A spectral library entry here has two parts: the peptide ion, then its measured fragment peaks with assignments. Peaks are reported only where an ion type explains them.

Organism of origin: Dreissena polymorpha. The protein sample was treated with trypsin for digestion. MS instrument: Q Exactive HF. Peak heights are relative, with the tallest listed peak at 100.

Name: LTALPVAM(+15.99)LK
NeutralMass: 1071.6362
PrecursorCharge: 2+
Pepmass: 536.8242
productMz: [86.0970, 268.1654, 197.1284, 610.3928, 674.3909, 187.1444, 215.1391, 337.7000, 286.1757, 478.2679, 129.1023, 84.0813, 415.2015, 414.2684, 794.5106, 147.1126, 173.0922, 528.2820, 407.2325, 130.0862, 343.2344, 858.5106, 787.4694, 260.1968, 145.0970, 723.4777, 219.0792, 332.1621, 143.1175, 104.0530, 577.3405, 171.1124]
i: [100, 98, 81, 63, 59, 29, 23, 19, 18, 17, 17, 16, 15, 14, 14, 12, 11, 9, 7, 7, 7, 6, 6, 6, 6, 6, 3, 3, 3, 2, 2, 2]
ann: ["immonium L/I", "b3-H2O+", "b2-H2O+", "y6-CH4SO+", "y6+", "a2+", "b2+", "y6++", "b3+", "y4+", "y1-H2O+", "immonium K-NH3", "internal PVAM(+15.99)", "y4-CH4SO+", "y8-CH4SO+", "y1+", "internal TA", "internal PVAM(+15.99)L", "y3+", "y1-NH3+", "y3-CH4SO+", "y8+", "y7+", "y2+", "internal TA-CO", "y7-CH4SO+", "internal AM(+15.99)", "internal AM(+15.99)L", "internal VA-CO", "immonium M", "y5+", "internal VA"]
ID confidence: 0.99

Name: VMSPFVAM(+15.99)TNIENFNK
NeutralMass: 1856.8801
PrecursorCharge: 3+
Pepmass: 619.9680
productMz: [129.1020, 203.1206, 147.1126, 231.1154, 261.1562, 130.0862, 522.2651, 244.1292, 408.2253, 318.1482, 878.4302, 1197.5498, 979.4748]
i: [100, 92, 49, 43, 34, 29, 26, 25, 11, 11, 10, 9, 9]
ann: ["y1-H2O+", "a2+", "y1+", "b2+", "y2+", "y1-NH3+", "y4+", "y2-NH3+", "y3+", "b3+", "y7+", "y10+", "y8+"]
ID confidence: 0.99

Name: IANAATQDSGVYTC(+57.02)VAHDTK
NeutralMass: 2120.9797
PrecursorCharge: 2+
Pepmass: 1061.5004
productMz: [1094.4951, 1681.7350, 571.2834, 1337.6171, 299.1713, 1452.6327, 370.2097, 257.1247, 500.2438, 328.1624, 931.4344, 1250.5896, 1563.6803, 1752.7943, 186.0891, 363.1879, 1580.7074, 830.3814, 248.1604, 670.3504, 185.1288, 441.2432, 1434.6121, 1319.5909, 1562.6920, 1735.7720, 525.2671, 230.1134, 413.2509, 841.3720, 542.2951, 767.3604, 253.0914, 358.1697, 424.2192, 158.0920, 1232.5659, 157.1334]
i: [100, 97, 93, 84, 79, 78, 67, 63, 61, 61, 59, 58, 55, 50, 44, 44, 36, 34, 33, 27, 25, 24, 24, 12, 11, 10, 10, 10, 9, 9, 9, 9, 9, 8, 8, 8, 8, 7]
ann: ["y9+", "y15+", "y5+", "y12+", "b3+", "b14+", "b4+", "internal ANA", "y4+", "internal ANAA", "y8+", "y11+", "y14-NH3+", "y16+", "internal AN", "y3+", "y14+", "y7+", "y2+", "b7+", "b2+", "b5+", "b14-H2O+", "y12-H2O+", "y14-H2O+", "y16-NH3+", "b6-NH3+", "internal TQ", "a5+", "y15++", "b6+", "b8-H2O+", "internal HD", "internal NAAT", "b5-NH3+", "internal AN-CO", "y11-H2O+", "a2+"]
ID confidence: 0.99

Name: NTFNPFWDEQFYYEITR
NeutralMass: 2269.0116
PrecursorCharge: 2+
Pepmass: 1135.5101
productMz: [1793.8265, 1363.6161, 1549.6970, 216.0978, 1248.5847, 844.4209, 991.4899, 1119.5491, 217.1340, 681.3552, 345.1548, 245.1288, 188.1027, 363.1644, 175.1188, 389.2505, 546.2355, 276.1674, 1907.8474, 198.0878, 518.2941, 159.0914, 262.1176, 460.1822, 557.2314, 359.1703, 1230.5792, 431.2058, 704.3036, 459.1962, 477.2074, 249.1231, 675.2781, 1102.5325, 1347.5845, 803.3342, 1890.8329, 890.3894, 1346.5874, 1775.8069, 259.1390]
i: [100, 74, 64, 54, 53, 32, 31, 26, 26, 25, 22, 20, 20, 20, 18, 18, 18, 17, 16, 16, 15, 15, 14, 13, 12, 10, 9, 9, 9, 8, 7, 7, 7, 4, 4, 4, 4, 4, 3, 3, 3]
ann: ["y13+", "y10+", "y11+", "b2+", "y9+", "y6+", "y7+", "y8+", "internal PF-CO", "y5+", "b3-H2O+", "internal PF", "a2+", "b3+", "y1+", "y3+", "internal PFWD", "y2+", "y14+", "b2-H2O+", "y4+", "immonium W", "internal FN", "b4-NH3+", "b5-NH3+", "internal FNP", "y9-H2O+", "internal PFW", "b6-NH3+", "b4-H2O+", "b4+", "internal TF", "internal PFWDE", "y8-NH3+", "y10-NH3+ M+1", "internal PFWDEQ", "y14-NH3+", "b7-NH3+", "y10-NH3+", "y13-H2O+", "y2-NH3+"]
ID confidence: 0.99

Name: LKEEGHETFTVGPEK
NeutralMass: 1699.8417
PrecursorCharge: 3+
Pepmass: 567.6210
productMz: [129.1022, 430.2302, 147.1128, 373.2072, 130.0865, 1007.5040, 120.0811, 878.4522, 777.4124, 630.3469, 453.1730, 721.3325, 284.1233, 529.2986, 258.1450, 989.4899, 355.1974, 412.2183, 371.2296, 242.1870]
i: [100, 33, 16, 12, 11, 11, 11, 10, 10, 10, 9, 8, 7, 4, 4, 3, 3, 3, 2, 2]
ann: ["y1-H2O+", "y4+", "y1+", "y3+", "y1-NH3+", "y9+", "immonium F", "y8+", "y7+", "y6+", "internal EEGH", "y13-H2O++", "internal GPE", "y5+", "y2-H2O+", "y9-H2O+", "y3-H2O+", "y4-H2O+", "b3+", "b2+"]
ID confidence: 0.99

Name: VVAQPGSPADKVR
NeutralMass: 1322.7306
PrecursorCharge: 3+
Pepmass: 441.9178
productMz: [171.1492, 926.5049, 463.7559, 685.3989, 199.1442, 829.4505, 155.0815, 402.2827, 200.1031, 175.1187, 377.7124, 242.1130, 343.2029, 588.3474, 101.0711, 517.3058, 386.7195, 772.4369, 454.7493, 518.7796, 519.2748, 171.1125, 143.1180, 415.2311]
i: [100, 61, 47, 44, 34, 30, 28, 28, 25, 21, 18, 16, 16, 14, 13, 13, 12, 12, 11, 6, 5, 5, 4, 4]
ann: ["a2+", "y9+", "y9++", "y6+", "b2+", "y8+", "internal PG", "y3+", "internal AQ", "y1+", "y7-H2O++", "internal PGS", "y6++", "y5+", "immonium Q", "y4+", "y7++", "y7+", "y9-H2O++", "y10-H2O++", "y10-NH3++", "internal VA", "internal VA-CO", "y8++"]
ID confidence: 0.99